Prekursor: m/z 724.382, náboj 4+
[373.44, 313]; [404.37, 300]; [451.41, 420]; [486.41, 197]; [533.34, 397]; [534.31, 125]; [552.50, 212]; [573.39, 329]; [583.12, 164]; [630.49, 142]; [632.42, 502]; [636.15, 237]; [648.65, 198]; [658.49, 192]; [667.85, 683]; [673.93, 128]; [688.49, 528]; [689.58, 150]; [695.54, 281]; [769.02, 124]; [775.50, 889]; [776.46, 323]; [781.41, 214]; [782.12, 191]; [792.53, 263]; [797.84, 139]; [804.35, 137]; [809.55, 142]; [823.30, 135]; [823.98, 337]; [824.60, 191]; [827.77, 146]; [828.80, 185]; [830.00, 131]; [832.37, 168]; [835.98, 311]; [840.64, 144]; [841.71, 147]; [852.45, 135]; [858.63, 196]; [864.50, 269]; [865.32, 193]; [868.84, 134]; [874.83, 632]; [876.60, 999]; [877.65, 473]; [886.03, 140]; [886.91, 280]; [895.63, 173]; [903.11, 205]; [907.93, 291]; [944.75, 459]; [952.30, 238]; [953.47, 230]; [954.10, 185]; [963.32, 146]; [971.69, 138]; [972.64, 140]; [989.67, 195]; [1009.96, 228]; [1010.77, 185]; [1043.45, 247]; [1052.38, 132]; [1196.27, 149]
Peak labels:
373.44  y3 +VVR
486.41  y4 +L
573.39  y5 +S
688.49  y6 +D
775.50  y7 +S
876.60  y8 +T
989.67  y9 +L
404.37  b1 +[+304.2054]-V
533.34  b2 +E
632.42  b3 +V
792.53  b4 +C[+57.0215]
823.98  b8 2+
903.11  b10 2+ +TG
944.75  b11-H2O 2+
1196.27  b16-H2O 2+
534.31  b2 isotope
689.58  y6 isotope
776.46  y7 isotope
877.65  y8 isotope
Rank 1: [+304.2054]-VEVC[+57.0215]C[+57.0215]FDK[+304.2054]TGTLTSDSLVVR
How sure: near certain, 99%
Matched intensity: 43%
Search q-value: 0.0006
Protein match: Endoplasmic reticulum transmembrane helix translocase (Atp13a1, A6KAB6)
Neutral mass: 2893.499 Da

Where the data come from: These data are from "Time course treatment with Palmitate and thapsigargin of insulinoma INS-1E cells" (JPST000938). Sample source (organism): Rattus rattus. Recorded for this sample: material: INS-1E insulinoma cells; strain: INS-1E. Protein cleavage by trypsin. Spectra were acquired by CID fragmentation; the instrument was LTQ Orbitrap Velos. Expect fragment mass errors of up to 0.5 m/z.